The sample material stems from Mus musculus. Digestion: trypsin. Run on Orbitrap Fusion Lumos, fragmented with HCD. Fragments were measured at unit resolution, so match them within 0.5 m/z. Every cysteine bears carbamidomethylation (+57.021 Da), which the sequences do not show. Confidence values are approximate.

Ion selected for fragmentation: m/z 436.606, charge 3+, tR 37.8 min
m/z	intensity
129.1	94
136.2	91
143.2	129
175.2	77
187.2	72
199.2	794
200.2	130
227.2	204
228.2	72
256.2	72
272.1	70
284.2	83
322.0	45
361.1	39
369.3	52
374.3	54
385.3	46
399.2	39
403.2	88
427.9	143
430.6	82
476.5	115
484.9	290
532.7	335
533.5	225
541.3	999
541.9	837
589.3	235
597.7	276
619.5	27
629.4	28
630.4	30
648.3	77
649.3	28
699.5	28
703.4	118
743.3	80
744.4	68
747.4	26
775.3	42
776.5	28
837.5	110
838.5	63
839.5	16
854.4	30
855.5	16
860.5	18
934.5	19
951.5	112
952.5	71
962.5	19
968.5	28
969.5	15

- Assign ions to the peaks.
  y1 +R 175.2
y2 +P 272.1
y7 934.5
y8^2+ +F 541.3
y9^2+ +I 597.7
b2 +LI 227.2
b3 +F 374.3
b4^2+ +H 256.2
a2 199.2
parent-H2O^3+ 430.6

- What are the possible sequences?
  LIFHLQRKPR - 99%

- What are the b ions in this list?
  b2, b3 and b4.

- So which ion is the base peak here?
  It is y8^2+ at m/z 541.3: the last 8 residues (FHLQRKPR), charge 2+.

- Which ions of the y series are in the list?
  y1, y2, y7, y8 and y9.

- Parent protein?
  Death domain containing 1 (Dthd1, A0A571BG01), residues 711 to 720.